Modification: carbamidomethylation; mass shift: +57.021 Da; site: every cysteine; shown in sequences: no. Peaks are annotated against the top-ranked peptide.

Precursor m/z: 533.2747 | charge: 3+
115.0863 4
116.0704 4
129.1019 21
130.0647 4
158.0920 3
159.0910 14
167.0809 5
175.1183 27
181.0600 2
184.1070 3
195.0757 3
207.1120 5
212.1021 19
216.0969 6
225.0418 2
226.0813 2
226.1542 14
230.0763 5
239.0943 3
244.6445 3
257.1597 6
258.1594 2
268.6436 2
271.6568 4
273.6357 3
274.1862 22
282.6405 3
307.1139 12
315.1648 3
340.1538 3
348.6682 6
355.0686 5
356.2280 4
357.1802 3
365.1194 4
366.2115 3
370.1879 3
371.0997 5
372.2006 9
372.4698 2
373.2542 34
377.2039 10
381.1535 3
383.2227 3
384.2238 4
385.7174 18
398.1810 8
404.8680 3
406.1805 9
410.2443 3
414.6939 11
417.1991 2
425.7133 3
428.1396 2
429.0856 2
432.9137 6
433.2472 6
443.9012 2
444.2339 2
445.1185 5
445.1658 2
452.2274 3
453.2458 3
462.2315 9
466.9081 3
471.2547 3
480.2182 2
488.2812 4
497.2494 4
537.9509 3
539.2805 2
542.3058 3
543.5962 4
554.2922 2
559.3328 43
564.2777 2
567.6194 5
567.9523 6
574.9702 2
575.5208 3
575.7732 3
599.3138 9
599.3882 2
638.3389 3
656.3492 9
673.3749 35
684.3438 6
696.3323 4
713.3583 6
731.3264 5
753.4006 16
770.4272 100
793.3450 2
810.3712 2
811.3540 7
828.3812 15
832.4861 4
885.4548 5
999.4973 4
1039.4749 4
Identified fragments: 158.0920 y1-NH3, 159.0910 immonium W, 175.1183 y1, 184.1070 int(PN-CO), 212.1021 int(PN), 216.0969 int(SQ), 226.1542 b2, 230.0763 int(ND), 257.1597 y2-NH3, 271.6568 y4-NH3 2+, 274.1862 y2, 348.6682 b7-NH3 2+, 356.2280 y3-NH3, 357.1802 b7 2+, 366.2115 b4-H2O, 373.2542 y3, 377.2039 y6-NH3 2+, 384.2238 b4, 385.7174 y6 2+, 398.1810 int(PNW), 406.1805 b8-NH3 2+, 414.6939 b8 2+, 445.1658 int(SQND), 453.2458 b5-H2O, 471.2547 b5, 497.2494 int(PNWV), 542.3058 y4-NH3, 559.3328 y4, 564.2777 y9 2+, 599.3138 b6, 656.3492 y5-NH3, 673.3749 y5, 696.3323 b7-NH3, 713.3583 b7, 753.4006 y6-NH3, 770.4272 y6, 810.3712 b8-H2O, 811.3540 b8-NH3, 828.3812 b8, 885.4548 y7, 999.4973 y8, 1039.4749 b10
Assignment: PKGTSQNDPNWVVR
Probability correct: 98%
Chemical formula: C69H108N22O22; Precursor error: +0.9 ppm; Explained intensity: 69%; Protein's organism: Homo sapiens; Measured neutral mass: 1596.802 Da

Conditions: Sample species: Homo sapiens. Fragmented by HCD.